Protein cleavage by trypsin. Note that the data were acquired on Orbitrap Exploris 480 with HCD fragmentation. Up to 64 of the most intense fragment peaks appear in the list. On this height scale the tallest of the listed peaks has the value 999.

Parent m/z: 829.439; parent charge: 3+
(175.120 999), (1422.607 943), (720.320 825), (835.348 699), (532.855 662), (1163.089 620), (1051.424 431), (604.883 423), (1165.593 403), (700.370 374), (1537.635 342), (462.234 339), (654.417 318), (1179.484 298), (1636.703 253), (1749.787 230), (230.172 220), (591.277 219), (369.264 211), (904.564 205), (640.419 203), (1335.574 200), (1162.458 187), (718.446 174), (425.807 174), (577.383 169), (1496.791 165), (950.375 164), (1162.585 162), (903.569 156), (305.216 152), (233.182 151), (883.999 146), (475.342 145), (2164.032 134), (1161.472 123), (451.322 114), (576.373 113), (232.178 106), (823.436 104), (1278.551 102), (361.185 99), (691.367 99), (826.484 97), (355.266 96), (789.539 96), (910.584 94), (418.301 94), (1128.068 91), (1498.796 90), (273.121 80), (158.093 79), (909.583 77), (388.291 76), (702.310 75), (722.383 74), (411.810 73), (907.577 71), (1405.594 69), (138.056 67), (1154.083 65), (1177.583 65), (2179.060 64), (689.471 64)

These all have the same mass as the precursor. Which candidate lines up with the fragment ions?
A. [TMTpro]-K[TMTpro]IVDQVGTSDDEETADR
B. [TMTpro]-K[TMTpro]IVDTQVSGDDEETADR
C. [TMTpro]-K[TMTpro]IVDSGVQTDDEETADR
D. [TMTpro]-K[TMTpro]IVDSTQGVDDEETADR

Answer: C
b and y ions matched: 17 for A, 17 for B, 25 for C and 19 for D.

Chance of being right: 99%
Ion assignments: {"y1": 175.120, "y3": 361.185, "y4": 462.234, "y5": 591.277, "y6": 720.320, "y7": 835.348, "y8": 950.375, "y9": 1051.424, "y10": 1179.484, "y11": 1278.551, "y12": 1335.574, "y13": 1422.607, "y14": 1537.635, "y15": 1636.703, "y16": 1749.787, "b1^2": 369.264, "b2^2": 425.807, "b3^2": 475.342, "b4^2": 532.855, "b5^2": 576.373, "b6^2": 604.883, "b7^2": 654.417, "b8^2": 718.446, "b10^2": 826.484, "b11^2": 883.999, "y1-17": 158.093, "y2-17": 273.121, "y6-18": 702.310, "y10-18": 1161.472, "y10-17": 1162.458, "parent-18^3": 823.436, "intact tag": 305.216}